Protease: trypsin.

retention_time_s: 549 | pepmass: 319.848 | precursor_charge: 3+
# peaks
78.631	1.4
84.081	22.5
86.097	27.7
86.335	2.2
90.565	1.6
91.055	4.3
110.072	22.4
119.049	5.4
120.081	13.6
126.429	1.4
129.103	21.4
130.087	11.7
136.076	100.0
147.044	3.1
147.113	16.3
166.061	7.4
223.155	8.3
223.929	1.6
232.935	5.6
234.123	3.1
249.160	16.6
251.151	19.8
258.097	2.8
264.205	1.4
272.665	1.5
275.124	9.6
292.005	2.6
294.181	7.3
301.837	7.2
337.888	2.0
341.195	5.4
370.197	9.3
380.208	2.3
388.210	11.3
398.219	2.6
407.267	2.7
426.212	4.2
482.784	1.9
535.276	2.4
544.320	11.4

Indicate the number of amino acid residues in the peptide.
The peptide is 7 residues long.

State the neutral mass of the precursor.
Result 956.522 Da; calc: (m/z − 1.00728) × 3.

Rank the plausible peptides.
YIHHLFK 99%

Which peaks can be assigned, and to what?
  84.081 imm K-NH3
  86.097 imm L/I
  110.072 imm H
  120.081 imm F
  129.103 y1-H2O
  130.087 y1-NH3
  136.076 imm Y
  147.113 y1
  223.155 int IH-CO
  249.160 a2
  251.151 int IH
  272.665 y4++
  275.124 int HH
  294.181 y2
  341.195 y5++
  388.210 int IHH
  398.219 int HLF
  407.267 y3
  535.276 int HHLF
  544.320 y4

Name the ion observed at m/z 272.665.
The ion y4++ accounts for m/z 272.665: the last 4 residues (HLFK), charge 2+.

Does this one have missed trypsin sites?
Missed cleavages: none.

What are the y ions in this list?
y1, y2, y3, y4 and y5.

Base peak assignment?
m/z 136.076 represents imm Y, namely the immonium ion of tyrosine.